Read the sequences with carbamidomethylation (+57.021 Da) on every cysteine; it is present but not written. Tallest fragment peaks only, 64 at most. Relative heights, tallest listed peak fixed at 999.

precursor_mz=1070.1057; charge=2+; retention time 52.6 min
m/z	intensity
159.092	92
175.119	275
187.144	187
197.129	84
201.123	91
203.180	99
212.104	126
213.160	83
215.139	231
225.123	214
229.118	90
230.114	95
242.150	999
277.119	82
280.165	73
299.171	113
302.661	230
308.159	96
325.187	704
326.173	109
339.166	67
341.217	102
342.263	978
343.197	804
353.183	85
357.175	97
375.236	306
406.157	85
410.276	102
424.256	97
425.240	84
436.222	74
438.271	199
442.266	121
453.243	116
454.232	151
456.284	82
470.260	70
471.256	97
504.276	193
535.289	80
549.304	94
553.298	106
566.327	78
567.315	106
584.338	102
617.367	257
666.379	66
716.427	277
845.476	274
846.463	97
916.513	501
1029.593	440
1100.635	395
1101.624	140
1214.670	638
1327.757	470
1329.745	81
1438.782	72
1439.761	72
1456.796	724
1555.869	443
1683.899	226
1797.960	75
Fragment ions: 175.119 = y1 +R, 375.236 = y3 +SL, 504.276 = y4 +E, 617.367 = y5 +I, 716.427 = y6 +V, 845.476 = y7 +E, 916.513 = y8 +A, 1029.593 = y9 +L, 1100.635 = y10 +A, 1214.670 = y11 +N, 1327.757 = y12 +L, 1456.796 = y13 +E, 1555.869 = y14 +V, 1683.899 = y15 +Q, 242.150 = b2 +LQ, 343.197 = b3 +T, 456.284 = b4 +L, 584.338 = b5 +Q, 1438.782 = y13-H2O, 1439.761 = y13-NH3, 225.123 = b2-NH3, 325.187 = b3-H2O, 326.173 = b3-NH3, 438.271 = b4-H2O, 566.327 = b5-H2O, 567.315 = b5-NH3, 666.379 = b6-NH3, 187.144 = int TL-CO, 197.129 = int TL-H2O, 201.123 = int SL, 212.104 = int QT-H2O, 213.160 = int VI, 215.139 = int TL, 229.118 = int VE, 230.114 = int QT, 299.171 = int LNA, 339.166 = int QVE-H2O, 341.217 = int LQV, 357.175 = int QVE, 442.266 = int TLQV, 470.260 = int LQVE, 471.256 = int QTLQ
First choice: LQTLQVELNALAEVIESLR
Confidence: 0.99
Close rivals: none
Modified residues: none
Elemental formula: C94H163N25O31
Mass error: +1.0 ppm
Intensity explained: 77%
Backbone bonds with an ion: 16 of 18
Protein match: Valine--tRNA ligase, mitochondrial (EmuJ_000527000, A0A068Y0I6)
Taxon: Echinococcus multilocularis
Measured neutral mass: 2138.197 Da
Order not shown by the fragments: L1-Q2, S17-L18

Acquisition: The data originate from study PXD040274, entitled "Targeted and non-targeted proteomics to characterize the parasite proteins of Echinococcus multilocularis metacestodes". The sample is from Echinococcus multilocularis. Sample conditions: material: metacestode vesicle tissue; method: nanoLC C18, Q Exactive, data-dependent label-free. The digestion used trypsin. Fragmentation technique: HCD.